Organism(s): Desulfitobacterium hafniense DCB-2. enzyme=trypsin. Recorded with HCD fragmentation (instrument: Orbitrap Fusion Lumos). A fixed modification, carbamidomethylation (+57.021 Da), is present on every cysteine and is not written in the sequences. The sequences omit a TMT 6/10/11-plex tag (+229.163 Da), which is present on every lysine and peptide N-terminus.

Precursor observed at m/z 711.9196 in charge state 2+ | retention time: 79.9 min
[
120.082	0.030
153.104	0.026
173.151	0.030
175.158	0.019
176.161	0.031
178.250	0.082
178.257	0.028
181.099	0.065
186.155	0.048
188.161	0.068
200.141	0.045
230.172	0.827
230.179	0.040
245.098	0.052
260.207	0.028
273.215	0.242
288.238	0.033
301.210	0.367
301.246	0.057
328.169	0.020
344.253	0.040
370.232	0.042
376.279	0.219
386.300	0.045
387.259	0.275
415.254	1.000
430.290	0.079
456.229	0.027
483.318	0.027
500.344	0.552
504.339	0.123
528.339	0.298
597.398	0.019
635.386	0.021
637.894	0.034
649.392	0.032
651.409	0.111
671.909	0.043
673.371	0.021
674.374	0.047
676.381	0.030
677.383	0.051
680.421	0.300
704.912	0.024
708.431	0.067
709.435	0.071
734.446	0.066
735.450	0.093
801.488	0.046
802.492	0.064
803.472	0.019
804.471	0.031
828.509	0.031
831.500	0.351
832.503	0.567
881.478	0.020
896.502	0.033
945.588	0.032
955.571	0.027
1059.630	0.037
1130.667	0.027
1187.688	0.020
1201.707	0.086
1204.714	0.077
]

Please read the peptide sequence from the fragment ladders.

The precursor sits at m/z 711.9196 with charge 2+, so the neutral mass is 1421.825 Da.

From the C-terminus, the y series, with water plus one proton (19.018) as its origin:
y1 376.279: +357.261 = K(+229.16)
y2 504.339: +128.060 = Q
y3 651.409: +147.070 = F
End of the y ladder to MH+: 771.42 = an unresolved gap

b ions in order from the N-terminus, measured from a proton (1.007):
b1 301.210: +300.203 = A with the terminal +229.16
b2 415.254: +114.044 = N
b3 528.339: +113.085 = L/I

b 528.339 plus y 651.409 differs from the neutral mass plus two protons by 244.09 = a gap that may be M(+15.99) + P (this step gives no order)

From these steps alone: ANL(244.09 Da)FQK. Each L may be isoleucine.

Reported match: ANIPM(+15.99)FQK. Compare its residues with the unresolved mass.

PM(+15.99) accounts for the 244.09 gap (calc. 244.088).
Whole peptide: calculated 1421.811 Da, measured 1421.825.

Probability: 0.99
Interpreted peaks:
376.279	y1
504.339	y2
651.409	y3
301.210	b1
415.254	b2
528.339	b3
734.446	y4-CH4SO
831.500	y5-CH4SO
708.431	b5-CH4SO
273.215	a1
387.259	a2
500.344	a3
245.098	internal PM(+15.99)
120.082	imm. F
230.172	intact tag